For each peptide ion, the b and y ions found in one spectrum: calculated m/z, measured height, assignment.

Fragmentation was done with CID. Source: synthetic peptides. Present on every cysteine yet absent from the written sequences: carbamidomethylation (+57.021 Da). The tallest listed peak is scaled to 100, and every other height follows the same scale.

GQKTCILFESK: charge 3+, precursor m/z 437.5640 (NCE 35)
186.087 8 b(2)
234.145 12 y(2)
255.632 8 y(4)²⁺
288.134 5 b(5)²⁺
312.174 24 y(5)²⁺
314.182 3 b(3)
344.676 32 b(6)²⁺
363.187 8 y(3)
368.716 4 y(6)²⁺
401.218 30 b(7)²⁺
415.230 1 b(4)
448.731 1 y(7)²⁺
474.752 4 b(8)²⁺
499.255 4 y(8)²⁺
510.256 100 y(4)
539.273 5 b(9)²⁺
563.302 44 y(9)²⁺
575.261 10 b(5)
623.340 66 y(5)
688.345 18 b(6)
736.424 5 y(6)
801.429 2 b(7)

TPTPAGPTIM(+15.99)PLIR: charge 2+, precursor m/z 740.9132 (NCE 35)
288.203 2 y(2)
300.155 5 b(3)
468.245 8 b(5)
478.784 7 y(8)²⁺
498.340 27 y(4)
507.294 30 y(9)²⁺
525.267 9 b(6)
542.813 3 y(10)²⁺
591.339 100 y(11)²⁺
641.863 62 y(12)²⁺
645.375 21 y(5)
690.389 6 y(13)²⁺
723.367 10 b(8)
758.459 6 y(6)
836.451 4 b(9)
859.507 4 y(7)
956.560 53 y(8)
983.487 6 b(10)
1013.581 47 y(9)
1084.618 11 y(10)
1181.671 55 y(11)
1193.623 1 b(12)
1282.719 9 y(12)
1306.708 4 b(13)

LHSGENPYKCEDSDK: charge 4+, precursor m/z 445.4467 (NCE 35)
251.150 3 b(2)
262.140 4 y(2)
297.124 6 y(5)²⁺
319.648 23 b(6)²⁺
338.182 1 b(3)
349.172 8 y(3)
368.175 3 b(7)²⁺
381.166 100 y(9)³⁺
395.204 1 b(4)
396.182 1 b(10)³⁺
419.180 13 y(10)³⁺
439.196 4 b(11)³⁺
464.199 3 y(4)
477.538 4 b(12)³⁺
506.549 1 b(13)³⁺
510.212 3 y(13)³⁺
513.754 2 b(9)²⁺
522.719 21 y(8)²⁺
524.246 15 b(5)
544.891 1 b(14)³⁺
571.245 89 y(9)²⁺
593.241 3 y(5)
628.267 2 y(10)²⁺
638.289 21 b(6)

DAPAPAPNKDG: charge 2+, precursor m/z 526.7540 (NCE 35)
187.071 2 b(2)
191.066 3 y(2)
284.124 11 b(3)
319.161 3 y(3)
349.677 9 y(7)²⁺
355.161 30 b(4)
431.725 2 b(9)²⁺
433.204 2 y(4)
433.722 100 y(9)²⁺
452.214 2 b(5)
469.241 6 y(10)²⁺
489.238 14 b(10)²⁺
530.257 1 y(5)
601.294 3 y(6)
698.347 85 y(7)
734.347 2 b(8)
769.384 5 y(8)
862.442 6 b(9)
866.437 8 y(9)

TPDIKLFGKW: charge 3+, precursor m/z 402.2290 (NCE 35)
199.108 11 b(2)
205.097 8 y(1)
269.145 5 y(4)²⁺
314.135 17 b(3)
325.687 15 y(5)²⁺
333.192 2 y(2)
334.703 5 b(6)²⁺
390.214 17 y(3)
427.219 5 b(4)
446.276 32 y(7)²⁺
500.795 9 b(9)²⁺
503.790 48 y(8)²⁺
537.282 12 y(4)
552.316 100 y(9)²⁺
555.314 5 b(5)
650.366 6 y(5)

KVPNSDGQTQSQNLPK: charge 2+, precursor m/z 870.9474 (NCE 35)
357.250 1 y(3)
471.293 2 y(4)
599.351 3 y(5)
635.805 1 b(12)²⁺
641.325 7 b(6)
686.383 5 y(6)
749.368 6 b(14)²⁺
757.366 100 y(14)²⁺
797.895 2 b(15)²⁺
806.900 18 y(15)²⁺
814.442 2 y(7)
826.405 4 b(8)
915.489 6 y(8)
1043.548 2 y(9)
1055.512 2 b(10)
1100.569 19 y(10)
1215.596 3 y(11)
1270.602 7 b(12)
1302.628 5 y(12)
1384.645 1 b(13)
1497.729 12 b(14)
1513.724 8 y(14)

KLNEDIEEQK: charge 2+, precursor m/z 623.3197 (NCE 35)
242.186 7 b(2)
275.171 23 y(2)
356.229 3 b(3)
357.195 3 b(6)²⁺
404.214 14 y(3)
421.716 1 b(7)²⁺
485.272 8 b(4)
486.238 4 b(8)²⁺
502.730 2 y(8)²⁺
533.257 24 y(4)
550.267 2 b(9)²⁺
559.272 2 y(9)²⁺
600.299 44 b(5)
646.341 54 y(5)
713.383 23 b(6)
761.368 37 y(6)
842.425 45 b(7)
890.410 22 y(7)
971.468 79 b(8)
1004.453 100 y(8)
1099.527 32 b(9)
1117.537 90 y(9)

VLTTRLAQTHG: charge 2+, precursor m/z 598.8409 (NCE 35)
213.160 31 b(2)
286.182 4 b(5)²⁺
313.666 2 y(6)²⁺
314.207 52 b(3)
342.724 2 b(6)²⁺
415.255 4 b(4)
442.204 13 y(4)
492.765 33 y(9)²⁺
513.242 13 y(5)
549.307 21 y(10)²⁺
561.325 85 b(10)²⁺
571.356 44 b(5)
626.326 6 y(6)
684.440 10 b(6)
755.477 31 b(7)
782.427 4 y(7)
883.474 67 y(8)
984.522 100 y(9)